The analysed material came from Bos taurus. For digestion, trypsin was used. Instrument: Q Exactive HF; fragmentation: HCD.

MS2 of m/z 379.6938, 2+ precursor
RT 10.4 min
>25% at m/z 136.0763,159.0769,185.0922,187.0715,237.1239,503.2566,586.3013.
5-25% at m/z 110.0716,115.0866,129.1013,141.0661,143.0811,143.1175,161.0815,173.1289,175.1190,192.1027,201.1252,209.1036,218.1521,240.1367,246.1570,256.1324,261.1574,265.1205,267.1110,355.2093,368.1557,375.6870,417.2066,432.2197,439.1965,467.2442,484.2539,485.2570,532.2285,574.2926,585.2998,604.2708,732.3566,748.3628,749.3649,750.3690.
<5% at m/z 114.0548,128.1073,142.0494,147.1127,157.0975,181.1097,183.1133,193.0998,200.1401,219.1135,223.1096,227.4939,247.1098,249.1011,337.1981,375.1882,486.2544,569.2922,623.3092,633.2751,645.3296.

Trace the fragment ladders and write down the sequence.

With m/z 379.6938 and charge 2+, the precursor has a neutral mass of 757.373 Da.

Beginning at water plus a proton (19.018), read the y ions from the C-terminus:
y1 175.1190: +156.1012 = R
y2 246.1570: +71.0380 = A
y? 432.2197: +186.0627 = a gap that could be W, or A + D, or E + G
y? 503.2566: +71.0369 = A
y? 574.2926: +71.0360 = A
y? 645.3296: +71.0370 = A
Intact peptide (MH+) less the final y ion: 113.05 = A with the terminal +42.01

b ions in order from the N-terminus, measured from a proton (1.007):
b1 114.0548: +113.0475 = A with the terminal +42.01
b2 185.0922: +71.0374 = A
b3 256.1324: +71.0402 = A

Partial sequence: [Acetyl]-AAAA[186.0627]AR.

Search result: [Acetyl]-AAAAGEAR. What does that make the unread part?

186.0627 = GE (calculated 186.064)
The peptide's calculated mass is 757.372 Da.

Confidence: confident
Marked peaks: 175.12 = y1, 246.16 = y2, 432.22 = y4, 503.26 = y5, 574.29 = y6, 645.33 = y7, 114.05 = b1, 185.09 = b2, 256.13 = b3, 157.10 = a2